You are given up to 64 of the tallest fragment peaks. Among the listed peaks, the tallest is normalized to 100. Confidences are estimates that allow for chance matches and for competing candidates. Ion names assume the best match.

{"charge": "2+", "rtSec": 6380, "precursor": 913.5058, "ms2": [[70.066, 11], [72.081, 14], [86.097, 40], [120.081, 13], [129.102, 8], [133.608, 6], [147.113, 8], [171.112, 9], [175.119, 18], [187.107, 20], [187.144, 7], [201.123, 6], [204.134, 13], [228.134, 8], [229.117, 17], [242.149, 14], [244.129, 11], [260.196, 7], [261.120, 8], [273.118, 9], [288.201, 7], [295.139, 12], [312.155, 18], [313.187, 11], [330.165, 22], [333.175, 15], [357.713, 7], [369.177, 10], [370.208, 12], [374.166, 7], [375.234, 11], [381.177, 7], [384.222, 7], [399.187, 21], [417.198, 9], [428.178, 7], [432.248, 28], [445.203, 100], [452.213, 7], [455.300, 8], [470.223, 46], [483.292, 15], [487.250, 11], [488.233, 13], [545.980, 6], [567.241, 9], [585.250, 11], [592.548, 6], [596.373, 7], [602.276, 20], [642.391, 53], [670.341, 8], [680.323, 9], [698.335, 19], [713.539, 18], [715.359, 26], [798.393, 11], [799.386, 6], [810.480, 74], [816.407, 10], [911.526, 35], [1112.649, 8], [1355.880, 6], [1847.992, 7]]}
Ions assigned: 70.07 [Imm-P]; 72.08 [Imm-V]; 86.10 [Imm-L/I]; 171.11 [int. LG]; 175.12 [y1]; 201.12 [a2]; 228.13 [int. NL]; 229.12 [b2]; 273.12 [int. SAN]; 288.20 [y2]; 312.16 [b3-H2O]; 330.17 [b3]; 374.17 [int. TSAN]; 375.23 [y3]; 399.19 [b4-H2O]; 417.20 [b4]; 470.22 [b5-H2O]; 488.23 [b5]; 585.25 [b6-NH3]; 602.28 [b6]; 642.39 [y6]; 698.34 [b7-NH3]; 715.36 [b7]; 798.39 [b8-H2O]; 799.39 [b8-NH3]; 810.48 [y8]; 816.41 [b8]; 911.53 [y9]
First choice: DLTSANLTVTPAPLGSIR, 99%
Mods: none
Chemical formula: C79H136N22O27
Precursor mass error: +1.4 ppm
Share of listed intensity explained: 55%
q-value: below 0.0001
From protein: Metallo-dependent phosphatase (CNAG_06617, J9VN80)
Protein positions: 290-307
Taxon: Cryptococcus neoformans
Order not fixed by the main ion series: D1-L2, P11-A12, P13-G15

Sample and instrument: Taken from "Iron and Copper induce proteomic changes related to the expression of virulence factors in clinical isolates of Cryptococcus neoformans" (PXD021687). The biological material was derived from Cryptococcus neoformans VNI. The sample: strain: clinical isolate 2807 (VNI); material: cytoplasmic protein extract of yeast cells; medium: minimal medium. The enzyme used for digestion was trypsin. Measured on Q Exactive HF.